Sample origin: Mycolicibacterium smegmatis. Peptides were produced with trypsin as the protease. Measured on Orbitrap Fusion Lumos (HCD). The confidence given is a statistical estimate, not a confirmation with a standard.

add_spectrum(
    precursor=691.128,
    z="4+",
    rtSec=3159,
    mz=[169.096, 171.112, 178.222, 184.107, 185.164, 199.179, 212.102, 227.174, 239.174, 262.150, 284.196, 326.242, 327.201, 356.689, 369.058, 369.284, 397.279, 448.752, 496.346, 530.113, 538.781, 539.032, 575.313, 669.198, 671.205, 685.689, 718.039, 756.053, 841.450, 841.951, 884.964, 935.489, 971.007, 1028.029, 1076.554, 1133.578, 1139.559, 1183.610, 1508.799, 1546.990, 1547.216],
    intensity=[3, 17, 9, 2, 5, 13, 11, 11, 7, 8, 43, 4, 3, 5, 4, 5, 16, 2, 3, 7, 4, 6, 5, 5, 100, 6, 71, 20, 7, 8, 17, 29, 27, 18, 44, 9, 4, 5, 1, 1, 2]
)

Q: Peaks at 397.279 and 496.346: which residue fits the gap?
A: They sit 99.067 apart, and that matches valine (V) (residue mass 99.068).

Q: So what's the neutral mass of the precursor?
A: 2760.483 Da, from (m/z − 1.00728) × 4.

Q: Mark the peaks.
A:
- 262.15: y2
- 575.31: y5
- 356.69: y6++
- 448.75: y8++
- 841.45: y16++
- 884.96: y17++
- 935.49: y18++
- 971.01: y19++
- 1028.03: y20++
- 685.69: y20+++
- 1076.55: y21++
- 718.04: y21+++
- 1133.58: y22++
- 756.05: y22+++
- 171.11: b2
- 284.20: b3
- 397.28: b4
- 496.35: b5
- 369.28: a4
- 184.11: internal-NP-CO
- 199.18: internal-LI-CO
- 212.10: internal-NP
- 227.17: internal-LI
- 326.24: internal-VLI
- 327.20: internal-IVN
- 841.95: y16++ iso1

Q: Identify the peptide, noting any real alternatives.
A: AVLIVNPNATSTTAAGRDLLAHALESR (0.99)

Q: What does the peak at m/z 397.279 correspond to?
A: At m/z 397.279: b4, corresponding to the first 4 residues (AVLI), charge 1+.

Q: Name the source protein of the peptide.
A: Diacylglycerol kinase catalytic region (MSMEI_1879, I7G5B6), residues 3 to 29.